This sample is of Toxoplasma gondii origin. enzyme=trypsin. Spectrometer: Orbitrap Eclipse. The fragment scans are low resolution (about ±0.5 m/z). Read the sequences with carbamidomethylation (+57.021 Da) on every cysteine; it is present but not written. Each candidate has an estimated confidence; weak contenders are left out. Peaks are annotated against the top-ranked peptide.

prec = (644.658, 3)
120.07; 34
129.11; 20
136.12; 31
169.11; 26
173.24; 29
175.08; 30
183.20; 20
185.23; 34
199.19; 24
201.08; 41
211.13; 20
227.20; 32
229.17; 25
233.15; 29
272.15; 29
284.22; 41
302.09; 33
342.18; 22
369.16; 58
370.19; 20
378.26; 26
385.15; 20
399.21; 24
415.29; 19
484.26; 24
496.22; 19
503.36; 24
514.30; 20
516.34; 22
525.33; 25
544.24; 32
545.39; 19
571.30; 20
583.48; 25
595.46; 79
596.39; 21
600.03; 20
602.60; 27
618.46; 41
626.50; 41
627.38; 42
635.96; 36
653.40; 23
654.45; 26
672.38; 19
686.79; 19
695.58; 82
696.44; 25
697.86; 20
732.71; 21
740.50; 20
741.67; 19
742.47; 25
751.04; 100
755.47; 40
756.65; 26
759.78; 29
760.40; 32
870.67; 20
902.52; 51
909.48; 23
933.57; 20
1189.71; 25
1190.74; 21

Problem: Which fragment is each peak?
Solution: y1 +R 175.08, y3^2 +VA 173.24, y5 +CL 618.46, y6 +H 755.47, y6^2 378.26, y7 +F 902.52, y10 +SSL 1189.71, y10^2 595.46, y12^2 +TV 695.58, y13^2 +Q 759.78, b3 +EGD 302.09, b4 +I 415.29, y2-NH3 229.17, b2-H2O 169.11, b3-H2O 284.22, b5-H2O 525.33, b16-H2O^2 870.67, imm(F) 120.07, y10 isotope 1190.74

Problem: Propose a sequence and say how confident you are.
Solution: EGDIQTVSSLFHCLVAR
Chance of being right: 0.99

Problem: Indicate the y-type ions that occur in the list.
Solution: y1, y3, y5, y6, y7, y10, y12 and y13.

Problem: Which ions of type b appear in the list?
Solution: b3 and b4.

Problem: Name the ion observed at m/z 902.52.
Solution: m/z 902.52 is identified as y7, representing the last 7 residues (FHCLVAR), charge 1+.

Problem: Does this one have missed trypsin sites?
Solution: Zero.